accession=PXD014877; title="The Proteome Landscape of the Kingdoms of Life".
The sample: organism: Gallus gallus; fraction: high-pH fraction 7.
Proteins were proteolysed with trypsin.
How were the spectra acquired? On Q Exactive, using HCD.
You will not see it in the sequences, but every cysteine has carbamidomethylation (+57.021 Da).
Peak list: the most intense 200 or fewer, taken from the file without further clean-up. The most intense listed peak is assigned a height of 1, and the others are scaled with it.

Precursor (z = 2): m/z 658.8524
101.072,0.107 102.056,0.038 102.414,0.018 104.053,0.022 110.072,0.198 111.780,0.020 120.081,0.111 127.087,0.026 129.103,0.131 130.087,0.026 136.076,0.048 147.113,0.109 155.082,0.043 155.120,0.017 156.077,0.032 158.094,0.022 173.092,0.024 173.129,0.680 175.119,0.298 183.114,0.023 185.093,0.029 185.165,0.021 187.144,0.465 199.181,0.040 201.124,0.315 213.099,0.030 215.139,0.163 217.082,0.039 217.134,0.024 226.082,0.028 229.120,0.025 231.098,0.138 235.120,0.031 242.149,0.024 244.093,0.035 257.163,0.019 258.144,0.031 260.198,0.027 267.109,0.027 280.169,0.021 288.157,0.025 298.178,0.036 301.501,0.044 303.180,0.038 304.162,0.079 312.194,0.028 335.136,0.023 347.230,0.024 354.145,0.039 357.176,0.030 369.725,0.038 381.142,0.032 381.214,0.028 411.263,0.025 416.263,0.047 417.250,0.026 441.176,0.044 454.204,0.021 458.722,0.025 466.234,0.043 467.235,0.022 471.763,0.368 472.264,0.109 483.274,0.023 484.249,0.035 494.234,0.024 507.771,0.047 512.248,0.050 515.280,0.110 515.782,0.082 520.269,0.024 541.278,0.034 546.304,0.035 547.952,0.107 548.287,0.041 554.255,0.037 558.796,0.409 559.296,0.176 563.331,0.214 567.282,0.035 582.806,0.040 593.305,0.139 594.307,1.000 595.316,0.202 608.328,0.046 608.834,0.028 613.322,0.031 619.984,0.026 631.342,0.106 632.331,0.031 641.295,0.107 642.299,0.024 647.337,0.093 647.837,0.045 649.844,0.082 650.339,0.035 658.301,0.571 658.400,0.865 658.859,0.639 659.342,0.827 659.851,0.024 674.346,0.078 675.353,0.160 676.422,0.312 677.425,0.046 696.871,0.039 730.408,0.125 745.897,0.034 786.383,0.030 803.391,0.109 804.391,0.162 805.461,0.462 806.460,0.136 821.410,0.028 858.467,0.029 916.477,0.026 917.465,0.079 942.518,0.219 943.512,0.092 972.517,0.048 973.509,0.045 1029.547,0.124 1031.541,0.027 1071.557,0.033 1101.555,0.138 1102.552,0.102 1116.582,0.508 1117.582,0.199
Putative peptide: TVSSHEIFLQR [secure]
Monoisotopic mass: 1315.6884 Da
Bond coverage: 10 of 10
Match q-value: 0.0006
Precursor neutral mass: 1315.690 Da
Residues whose order the peaks leave open: none
Annotated peaks: 101.072 -> Q immonium; 102.056 -> E immonium; 110.072 -> H immonium; 120.081 -> F immonium; 158.094 -> y1-NH3; 173.129 -> a2; 175.119 -> y1; 183.114 -> b2-H2O; 201.124 -> b2; 242.149 -> int. LQ; 267.109 -> int. HE; 288.157 -> b3; 303.180 -> y2; 354.145 -> int. SHE; 357.176 -> b4-H2O; 416.263 -> y3; 441.176 -> int. SSHE; 471.763 -> y7^2+; 472.264 -> y7^2+ isotope; 484.249 -> a5; 494.234 -> b5-H2O; 507.771 -> b9^2+; 512.248 -> b5; 515.280 -> y8^2+; 515.782 -> y8^2+ isotope; 546.304 -> y4-NH3; 558.796 -> y9^2+; 559.296 -> y9^2+ isotope; 563.331 -> y4; 608.328 -> y10^2+; 608.834 -> y10^2+ isotope; 641.295 -> b6; 642.299 -> b6 isotope; 649.844 -> parent-H2O^2+; 658.859 -> parent^2+; 676.422 -> y5; 677.425 -> y5 isotope; 805.461 -> y6; 806.460 -> y6 isotope; 942.518 -> y7; 1029.547 -> y8; 1116.582 -> y9; 1117.582 -> y9 isotope